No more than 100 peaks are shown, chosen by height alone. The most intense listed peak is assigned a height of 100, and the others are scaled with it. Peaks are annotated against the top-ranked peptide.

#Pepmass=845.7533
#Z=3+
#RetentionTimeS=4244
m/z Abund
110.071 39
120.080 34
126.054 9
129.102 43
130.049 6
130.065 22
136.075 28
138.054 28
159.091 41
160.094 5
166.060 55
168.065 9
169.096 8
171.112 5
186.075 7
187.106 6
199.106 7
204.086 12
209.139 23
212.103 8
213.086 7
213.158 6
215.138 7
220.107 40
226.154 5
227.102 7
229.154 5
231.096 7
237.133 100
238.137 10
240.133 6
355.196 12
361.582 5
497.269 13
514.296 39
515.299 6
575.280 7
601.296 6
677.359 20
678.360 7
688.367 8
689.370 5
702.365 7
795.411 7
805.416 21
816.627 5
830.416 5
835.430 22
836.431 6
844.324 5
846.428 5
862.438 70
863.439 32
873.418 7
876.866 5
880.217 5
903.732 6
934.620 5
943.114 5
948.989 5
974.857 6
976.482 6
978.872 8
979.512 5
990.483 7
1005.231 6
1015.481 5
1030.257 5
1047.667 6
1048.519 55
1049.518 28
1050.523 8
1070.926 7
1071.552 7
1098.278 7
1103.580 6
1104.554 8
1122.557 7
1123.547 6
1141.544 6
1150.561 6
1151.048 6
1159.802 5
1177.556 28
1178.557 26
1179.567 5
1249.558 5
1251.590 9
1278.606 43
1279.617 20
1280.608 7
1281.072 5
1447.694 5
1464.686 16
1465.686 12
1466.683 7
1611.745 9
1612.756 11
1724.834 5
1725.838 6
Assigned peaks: {"514.296": "y4", "677.359": "y5 +Y", "805.416": "y6 +Q", "862.438": "y7 +G", "1048.519": "y8 +W", "1177.556": "y9 +E", "1278.606": "y10 +T", "1464.686": "y11 +W", "1611.745": "y12 +F", "1724.834": "y13 +L", "237.133": "b2 +VH", "1071.552": "b9", "130.049": "y1-H2O", "497.269": "y4-NH3", "1141.544": "y18-NH3²⁺", "209.139": "a2", "199.106": "int PE-CO", "213.086": "int TE-H2O", "227.102": "int PE", "231.096": "int TE", "355.196": "int PEK", "575.280": "int PEKGY", "688.367": "int PEKGYL", "110.071": "immonium H", "120.080": "immonium F", "136.075": "immonium Y", "159.091": "immonium W", "160.094": "immonium W 13C", "238.137": "b2 13C", "515.299": "y4 13C", "678.360": "y5 13C", "689.370": "int PEKGYL 13C", "863.439": "y7 13C", "1049.518": "y8 13C", "1050.523": "y8 13C2", "1178.557": "y9 13C", "1179.567": "y9 13C2", "1279.617": "y10 13C", "1465.686": "y11 13C", "1466.683": "y11 13C2", "1612.756": "y12 13C", "1725.838": "y13 13C"}
Peptide call: VHPEKGYLFWTEWGQYPRIE
Reliability: almost certain
Modified residues: none | Formula: C122H167N29O31 | Matched intensity: 61% | Bonds covered: 11 of 19 | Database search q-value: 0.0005 | Source protein: Prolow-density lipoprotein receptor-related protein 1 (LRP1, Q07954) | Location: 2015-2034 | Species: Homo sapiens | Precursor neutral mass: 2534.238 Da | Residues whose order the peaks leave open: V1-H2, P3-Y7, P17-E20

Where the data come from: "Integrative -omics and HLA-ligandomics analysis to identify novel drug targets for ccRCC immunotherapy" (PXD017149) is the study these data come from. Sample source (organism): Homo sapiens. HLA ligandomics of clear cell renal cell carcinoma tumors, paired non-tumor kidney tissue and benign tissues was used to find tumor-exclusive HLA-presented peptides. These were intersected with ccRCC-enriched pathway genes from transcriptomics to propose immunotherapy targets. The sample: material: tumor tissue; clinical group: clear cell renal cell carcinoma; extract: HLA class II peptides (Tü39 and L243 immunoprecipitation). Was there a digestion step? No, the peptides were measured without protease treatment. Mass spectrometer LTQ Orbitrap, fragmentation HCD.